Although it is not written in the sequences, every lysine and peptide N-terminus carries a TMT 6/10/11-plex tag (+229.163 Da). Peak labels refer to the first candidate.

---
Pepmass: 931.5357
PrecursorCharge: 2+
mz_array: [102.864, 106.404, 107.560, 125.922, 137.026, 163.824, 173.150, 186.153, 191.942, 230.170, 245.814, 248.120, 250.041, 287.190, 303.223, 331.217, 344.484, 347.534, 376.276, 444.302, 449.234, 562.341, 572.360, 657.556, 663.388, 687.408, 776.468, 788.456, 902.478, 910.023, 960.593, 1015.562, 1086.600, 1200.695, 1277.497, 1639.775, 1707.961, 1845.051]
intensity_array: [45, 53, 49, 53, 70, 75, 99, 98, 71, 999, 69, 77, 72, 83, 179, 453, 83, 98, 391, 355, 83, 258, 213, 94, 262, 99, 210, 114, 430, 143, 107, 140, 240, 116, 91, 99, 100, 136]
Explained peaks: 376.276 [y1 +K], 562.341 [y3 +GE], 663.388 [y4 +T], 776.468 [y5 +I], 960.593 [y7 +LA], 331.217 [b1 +T], 444.302 [b2 +I], 572.360 [b3 +Q], 902.478 [b6 +NTD], 1015.562 [b7 +L], 1086.600 [b8 +A], 303.223 [a1], 230.170 [tag ion]
Suggested sequence: TIQNTDLAITGEK (confident, 99%)
Molecular formula: C75[13C]8H142N18[15N]2O27
Calculated monoisotopic mass: 1861.0562 Da
Bond coverage: 9 of 12
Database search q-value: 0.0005
Observed mass: 1861.057 Da

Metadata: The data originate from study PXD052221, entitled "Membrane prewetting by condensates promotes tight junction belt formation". Species: Canis lupus familiaris. Experimental condition: strain: MDCK-II. The sample was digested using trypsin. Instrument: Orbitrap Fusion Lumos.